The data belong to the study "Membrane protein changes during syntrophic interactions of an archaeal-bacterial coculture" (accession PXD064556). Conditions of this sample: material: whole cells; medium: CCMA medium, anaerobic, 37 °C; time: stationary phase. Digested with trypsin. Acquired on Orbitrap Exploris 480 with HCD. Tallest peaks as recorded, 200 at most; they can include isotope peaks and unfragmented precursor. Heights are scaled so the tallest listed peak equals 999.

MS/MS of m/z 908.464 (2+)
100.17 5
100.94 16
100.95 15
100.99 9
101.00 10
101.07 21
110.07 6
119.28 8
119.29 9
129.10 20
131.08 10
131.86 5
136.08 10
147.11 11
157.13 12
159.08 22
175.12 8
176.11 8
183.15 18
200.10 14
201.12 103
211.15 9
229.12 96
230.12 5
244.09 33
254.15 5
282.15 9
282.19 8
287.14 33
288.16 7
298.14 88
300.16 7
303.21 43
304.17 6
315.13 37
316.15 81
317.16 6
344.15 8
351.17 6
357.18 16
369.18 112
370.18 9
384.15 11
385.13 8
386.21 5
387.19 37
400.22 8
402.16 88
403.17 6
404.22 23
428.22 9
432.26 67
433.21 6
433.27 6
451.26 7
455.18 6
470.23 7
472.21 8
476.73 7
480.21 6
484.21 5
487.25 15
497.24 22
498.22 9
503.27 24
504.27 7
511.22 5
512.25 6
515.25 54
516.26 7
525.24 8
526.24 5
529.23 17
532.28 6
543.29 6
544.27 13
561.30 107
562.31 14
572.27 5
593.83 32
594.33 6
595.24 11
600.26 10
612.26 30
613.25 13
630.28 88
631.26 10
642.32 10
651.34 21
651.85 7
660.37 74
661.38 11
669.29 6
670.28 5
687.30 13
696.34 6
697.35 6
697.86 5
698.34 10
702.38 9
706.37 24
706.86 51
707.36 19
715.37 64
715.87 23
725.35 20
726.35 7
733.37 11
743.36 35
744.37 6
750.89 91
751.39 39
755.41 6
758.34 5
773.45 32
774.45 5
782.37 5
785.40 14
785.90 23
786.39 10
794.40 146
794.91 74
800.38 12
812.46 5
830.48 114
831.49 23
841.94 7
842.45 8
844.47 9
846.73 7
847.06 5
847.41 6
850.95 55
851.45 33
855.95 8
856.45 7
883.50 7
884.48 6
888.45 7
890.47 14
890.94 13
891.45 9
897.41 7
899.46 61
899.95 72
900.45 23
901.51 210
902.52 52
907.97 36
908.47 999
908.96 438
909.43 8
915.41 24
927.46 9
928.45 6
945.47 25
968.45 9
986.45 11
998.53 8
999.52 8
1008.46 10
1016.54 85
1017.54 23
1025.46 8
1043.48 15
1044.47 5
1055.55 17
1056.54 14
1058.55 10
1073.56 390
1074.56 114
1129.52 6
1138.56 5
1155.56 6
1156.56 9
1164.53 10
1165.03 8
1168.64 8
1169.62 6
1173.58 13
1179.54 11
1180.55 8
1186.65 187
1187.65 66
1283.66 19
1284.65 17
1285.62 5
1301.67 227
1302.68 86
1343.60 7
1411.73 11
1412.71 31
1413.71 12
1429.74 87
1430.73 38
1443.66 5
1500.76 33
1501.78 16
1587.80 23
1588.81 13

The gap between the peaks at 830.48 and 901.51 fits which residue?
The peaks are 71.03 apart, matching alanine (A) with residue mass 71.04.

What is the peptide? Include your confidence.
DLSAQDLGDAGLVEERK - 99%

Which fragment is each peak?
| m/z | ion |
|---|---|
| 101.07 | Imm-Q |
| 129.10 | y1-H2O |
| 131.08 | SA-CO internal |
| 147.11 | y1 |
| 159.08 | SA internal |
| 200.10 | AQ internal |
| 201.12 | a2 |
| 229.12 | b2 |
| 230.12 | b2 isotope |
| 244.09 | QD internal |
| 287.14 | SAQ internal |
| 288.16 | a3 |
| 298.14 | b3-H2O |
| 303.21 | y2 |
| 315.13 | AQD internal |
| 316.15 | b3 |
| 317.16 | b3 isotope |
| 357.18 | QDL internal |
| 369.18 | b4-H2O |
| 370.18 | b4-H2O isotope |
| 387.19 | b4 |
| 400.22 | LSAQ internal |
| 402.16 | SAQD internal |
| 428.22 | AQDL internal |
| 432.26 | y3 |
| 451.26 | y8++ |
| 487.25 | a5 |
| 497.24 | b5-H2O |
| 498.22 | b5-NH3 |
| 515.25 | b5 |
| 516.26 | b5 isotope |
| 543.29 | y4-H2O |
| 544.27 | y4-NH3 |
| 561.30 | y4 |
| 562.31 | y4 isotope |
| 593.83 | y11++ |
| 594.33 | y11++ isotope |
| 612.26 | b6-H2O |
| 613.25 | b6-NH3 |
| 630.28 | b6 |
| 651.34 | y12++ |
| 651.85 | y12++ isotope |
| 660.37 | y5 |
| 661.38 | y5 isotope |
| 706.37 | y13-H2O++ |
| 706.86 | y13-NH3++ |
| 707.36 | y13-NH3++ isotope |
| 715.37 | y13++ |
| 715.87 | y13++ isotope |
| 725.35 | b7-H2O |
| 726.35 | b7-H2O isotope |
| 743.36 | b7 |
| 750.89 | y14++ |
| 751.39 | y14++ isotope |
| 782.37 | b8-H2O |
| 785.40 | y15-H2O++ |
| 785.90 | y15-NH3++ |
| 794.40 | y15++ |
| 794.91 | y15++ isotope |
| 800.38 | b8 |
| 812.46 | y7-H2O |
| 830.48 | y7 |
| 831.49 | y7 isotope |
| 841.94 | y16-H2O++ |
| 842.45 | y16-H2O++ isotope |
| 850.95 | y16++ |
| 851.45 | y16++ isotope |
| 883.50 | y8-H2O |
| 884.48 | y8-NH3 |
| 899.46 | precursor-H2O++ |
| 901.51 | y8 |
| 902.52 | y8 isotope |
| 915.41 | b9 |
| 986.45 | b10 |
| 998.53 | y9-H2O |
| 1016.54 | y9 |
| 1017.54 | y9 isotope |
| 1025.46 | b11-H2O |
| 1043.48 | b11 |
| 1044.47 | b11 isotope |
| 1055.55 | y10-H2O |
| 1056.54 | y10-NH3 |
| 1073.56 | y10 |
| 1074.56 | y10 isotope |
| 1156.56 | b12 |
| 1168.64 | y11-H2O |
| 1169.62 | y11-NH3 |
| 1186.65 | y11 |
| 1187.65 | y11 isotope |
| 1283.66 | y12-H2O |
| 1301.67 | y12 |
| 1302.68 | y12 isotope |
| 1411.73 | y13-H2O |
| 1412.71 | y13-NH3 |
| 1413.71 | y13-NH3 isotope |
| 1429.74 | y13 |
| 1430.73 | y13 isotope |
| 1500.76 | y14 |
| 1587.80 | y15 |
| 1588.81 | y15 isotope |

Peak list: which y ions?
y1, y2, y3, y4, y5, y7, y8, y9, y10, y11, y12, y13, y14, y15 and y16.

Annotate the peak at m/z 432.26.
m/z 432.26, ion y3, the last 3 residues (ERK), charge 1+.